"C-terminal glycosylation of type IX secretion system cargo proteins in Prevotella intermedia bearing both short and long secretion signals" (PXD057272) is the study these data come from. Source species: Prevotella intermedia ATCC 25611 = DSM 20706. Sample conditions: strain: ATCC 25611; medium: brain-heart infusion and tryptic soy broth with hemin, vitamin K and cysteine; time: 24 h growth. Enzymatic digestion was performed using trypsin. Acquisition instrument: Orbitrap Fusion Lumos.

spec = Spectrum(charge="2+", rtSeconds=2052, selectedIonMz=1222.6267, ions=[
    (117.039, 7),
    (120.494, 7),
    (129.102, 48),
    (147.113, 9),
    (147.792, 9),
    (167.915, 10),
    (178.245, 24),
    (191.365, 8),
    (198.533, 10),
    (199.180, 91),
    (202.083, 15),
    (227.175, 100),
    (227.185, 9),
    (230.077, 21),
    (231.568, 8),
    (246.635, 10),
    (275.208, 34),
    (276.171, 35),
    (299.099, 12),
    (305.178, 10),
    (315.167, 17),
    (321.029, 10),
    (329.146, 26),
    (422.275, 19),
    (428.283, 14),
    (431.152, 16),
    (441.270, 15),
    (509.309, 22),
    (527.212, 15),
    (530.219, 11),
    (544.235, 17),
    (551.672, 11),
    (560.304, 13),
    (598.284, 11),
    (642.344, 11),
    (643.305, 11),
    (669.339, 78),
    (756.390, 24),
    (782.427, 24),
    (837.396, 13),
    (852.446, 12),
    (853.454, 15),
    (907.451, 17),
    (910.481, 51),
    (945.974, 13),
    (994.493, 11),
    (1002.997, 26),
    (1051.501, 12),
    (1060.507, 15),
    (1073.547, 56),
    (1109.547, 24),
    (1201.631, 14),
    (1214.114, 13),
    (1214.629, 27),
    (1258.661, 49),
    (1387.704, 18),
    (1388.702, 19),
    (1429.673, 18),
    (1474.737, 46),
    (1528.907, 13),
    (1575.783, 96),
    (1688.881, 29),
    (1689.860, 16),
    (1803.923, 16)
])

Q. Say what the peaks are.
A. y1-18 at 129.102, y1 at 147.113, a2 at 199.180, internal-NS at 202.083, b2 at 227.175, internal-DN at 230.077, y2 at 275.208, internal-FK at 276.171, internal-SNI at 315.167, internal-VDN at 329.146, y3 at 422.275, internal-DNSN at 431.152, b4 at 441.270, y4 at 509.309, b6 at 642.344, y5 at 669.339, b7 at 756.390, y6 at 782.427, b8-17 at 852.446, y7 at 853.454, y8 at 910.481, b19-18^2 at 1002.997, y19-17^2 at 1051.501, y9 at 1073.547, y20^2 at 1109.547, y10 at 1201.631, prec-17^2 at 1214.114, y11 at 1258.661, y12 at 1387.704, y12 13C at 1388.702, y13 at 1474.737, y14 at 1575.783, y15 at 1688.881

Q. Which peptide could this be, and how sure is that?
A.
- LIVDNSNITSEGKYGAIC(+57.02)SFKK: confident

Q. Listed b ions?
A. b2, b4, b6 and b7.

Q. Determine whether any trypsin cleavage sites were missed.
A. Cleavage was missed after K13 and K21, for a total of 2.

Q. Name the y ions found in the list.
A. y1, y2, y3, y4, y5, y6, y7, y8, y9, y10, y11, y12, y13, y14, y15 and y20.

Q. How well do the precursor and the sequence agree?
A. By calculation the m/z is 1222.6281, which means an error of -1.2 ppm.